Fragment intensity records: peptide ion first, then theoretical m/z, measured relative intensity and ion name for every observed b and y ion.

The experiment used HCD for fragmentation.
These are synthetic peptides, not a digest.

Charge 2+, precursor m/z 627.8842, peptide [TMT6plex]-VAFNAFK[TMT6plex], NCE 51
329.239 : 100 [b1]
376.276 : 29 [y1]
400.276 : 64 [b2]
523.344 : 13 [y2]
547.344 : 21 [b3]
594.381 : 6 [y3]
661.387 : 25 [b4]
708.424 : 3 [y4]
732.424 : 3 [b5]

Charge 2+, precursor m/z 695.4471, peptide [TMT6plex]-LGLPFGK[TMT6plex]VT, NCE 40
343.254 : 37 [b1]
400.276 : 100 [b2]
439.271 : 2 [y6 2+]
513.360 : 65 [b3]
576.392 : 6 [y3]
586.384 : 20 [b7 2+]
610.413 : 2 [b4]
633.413 : 18 [y4]
635.918 : 6 [b8 2+]
757.481 : 7 [b5]
780.482 : 7 [y5]
814.502 : 3 [b6]
877.534 : 50 [y6]
990.619 : 3 [y7]
1047.640 : 10 [y8]

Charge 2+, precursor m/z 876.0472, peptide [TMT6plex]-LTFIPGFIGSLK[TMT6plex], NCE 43
343.254 : 60 [b1]
376.276 : 43 [y1]
444.302 : 100 [b2]
489.360 : 17 [y2]
576.392 : 14 [y3]
591.370 : 96 [b3]
633.413 : 33 [y4]
704.454 : 30 [b4]
746.497 : 11 [y5]
858.529 : 4 [b6]
893.566 : 5 [y6]
950.587 : 5 [y7]
1005.597 : 2 [b7]
1047.640 : 31 [y8]
1160.724 : 2 [y9]

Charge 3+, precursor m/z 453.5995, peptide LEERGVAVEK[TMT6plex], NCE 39
243.134 : 5 [b2]
376.276 : 68 [y1]
494.311 : 3 [y7 2+]
505.318 : 100 [y2]
528.278 : 4 [b4]
558.832 : 21 [y8 2+]
585.299 : 9 [b5]
604.387 : 20 [y3]
623.354 : 27 [y9 2+]
675.424 : 9 [y4]
684.367 : 18 [b6]
755.405 : 44 [b7]
831.514 : 2 [y6]
854.473 : 4 [b8]

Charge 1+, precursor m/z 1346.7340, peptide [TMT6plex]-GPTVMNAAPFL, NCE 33
279.170 : 5 [y2]
287.192 : 23 [b1]
376.223 : 16 [y3]
384.244 : 3 [b2]
447.260 : 2 [y4]
485.292 : 41 [b3]
584.361 : 74 [b4]
715.401 : 45 [b5]
829.444 : 83 [b6]
900.481 : 100 [b7]
971.518 : 78 [b8]

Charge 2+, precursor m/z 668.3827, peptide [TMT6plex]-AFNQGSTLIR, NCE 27
175.119 : 100 [y1]
288.203 : 11 [y2]
301.207 : 54 [b1]
448.276 : 21 [b2]
562.319 : 19 [b3]
690.377 : 17 [b4]
747.399 : 10 [b5]
774.447 : 8 [y7]
888.490 : 15 [y8]
935.478 : 17 [b7]
1035.558 : 21 [y9]
1048.562 : 20 [b8]

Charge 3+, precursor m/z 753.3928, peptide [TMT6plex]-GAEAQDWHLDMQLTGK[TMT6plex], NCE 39
287.192 : 4 [b1]
358.229 : 6 [b2]
376.276 : 73 [y1]
433.297 : 33 [y2]
487.271 : 19 [b3]
534.345 : 50 [y3]
558.308 : 16 [b4]
562.770 : 23 [b8 2+]
619.312 : 7 [b9 2+]
647.429 : 28 [y4]
676.825 : 49 [b10 2+]
686.367 : 10 [b5]
729.392 : 4 [y10 2+]
742.346 : 4 [b11 2+]
775.488 : 11 [y5]
801.394 : 100 [b6]
806.375 : 5 [b12 2+]
906.528 : 16 [y6]
986.493 : 4 [y15 2+]
987.473 : 33 [b7]
1021.555 : 20 [y7]
1134.639 : 13 [y8]

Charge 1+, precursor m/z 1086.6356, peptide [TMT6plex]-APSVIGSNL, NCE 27
246.145 : 1 [y2]
301.207 : 63 [b1]
390.198 : 2 [y4]
398.260 : 5 [b2]
485.292 : 19 [b3]
503.282 : 11 [y5]
584.361 : 78 [b4]
602.351 : 3 [y6]
697.445 : 100 [b5]
754.466 : 27 [b6]
786.436 : 92 [y8]
841.498 : 29 [b7]
955.541 : 34 [b8]

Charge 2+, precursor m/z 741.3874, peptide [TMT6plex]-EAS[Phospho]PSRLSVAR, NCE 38
175.119 : 100 [y1]
246.156 : 12 [y2]
345.224 : 6 [y3]
359.213 : 77 [b1]
430.250 : 43 [b2]
432.257 : 15 [y4]
443.267 : 28 [y8 2+]
545.341 : 23 [y5]
654.332 : 8 [b10 2+]
885.526 : 44 [y8]

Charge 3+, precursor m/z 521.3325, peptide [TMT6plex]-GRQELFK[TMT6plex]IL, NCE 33
132.102 : 11 [y1]
222.150 : 24 [b2 2+]
245.186 : 17 [y2]
286.179 : 17 [b3 2+]
350.701 : 100 [b4 2+]
407.243 : 31 [b5 2+]
443.293 : 11 [b2]
480.777 : 14 [b6 2+]
602.444 : 56 [y3]
659.406 : 20 [b7 2+]
749.512 : 55 [y4]
862.596 : 39 [y5]
1119.698 : 7 [y7]

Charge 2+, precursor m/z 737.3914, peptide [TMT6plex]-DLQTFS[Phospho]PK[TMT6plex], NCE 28
345.197 : 19 [b1]
376.276 : 13 [y1]
458.281 : 12 [b2]
473.328 : 100 [y2]
586.340 : 15 [b3]
640.327 : 2 [y3]
687.387 : 12 [b4]
834.456 : 6 [b5]
888.443 : 2 [y5]